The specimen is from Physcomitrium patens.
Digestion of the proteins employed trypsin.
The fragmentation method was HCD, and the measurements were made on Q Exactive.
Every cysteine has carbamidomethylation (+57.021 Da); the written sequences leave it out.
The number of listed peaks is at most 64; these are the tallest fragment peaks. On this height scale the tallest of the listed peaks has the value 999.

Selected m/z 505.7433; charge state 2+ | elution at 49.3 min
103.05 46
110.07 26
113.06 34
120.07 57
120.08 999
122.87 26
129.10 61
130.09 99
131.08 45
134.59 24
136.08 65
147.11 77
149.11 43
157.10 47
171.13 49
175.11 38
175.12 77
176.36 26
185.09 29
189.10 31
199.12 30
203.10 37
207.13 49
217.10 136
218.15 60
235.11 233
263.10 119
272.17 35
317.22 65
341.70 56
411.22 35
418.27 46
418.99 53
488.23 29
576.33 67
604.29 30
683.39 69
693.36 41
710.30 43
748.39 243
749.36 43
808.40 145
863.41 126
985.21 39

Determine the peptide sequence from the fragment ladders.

Converting the precursor at m/z 505.7433 (2+) to neutral mass gives 1009.472 Da.

y-ion series, C-terminus onward, starting at 19.018 (water plus a proton):
y1 147.11: +128.09 = K
y2 218.15: +71.04 = A
y3 317.22: +99.07 = V
y4 418.27: +101.05 = T
y6 576.33: +158.06 = a gap that could be A + S, or G + T
y8 748.39: +172.06 = a gap that could be D + G
y9 863.41: +115.02 = D
Subtracting the last y ion from MH+: 147.07 = F

What the steps support is FD{172.06}{158.06}TVAK; they leave the rest open.

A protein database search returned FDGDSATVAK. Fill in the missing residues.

172.06 = GD (calculated 172.048)
158.06 = SA (calculated 158.069)
Its calculated mass is 1009.472 Da, and the precursor gives 1009.472.

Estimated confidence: high
Fragment assignments: 120.08 is imm(F), 748.39 is y8+, 235.11 is a2+, 863.41 is y9+, 263.10 is b2+, 130.09 is y1-NH3+, 147.11 is y1+, 576.33 is y6+, 317.22 is y3+, 129.10 is y1-H2O+, 218.15 is y2+, 418.27 is y4+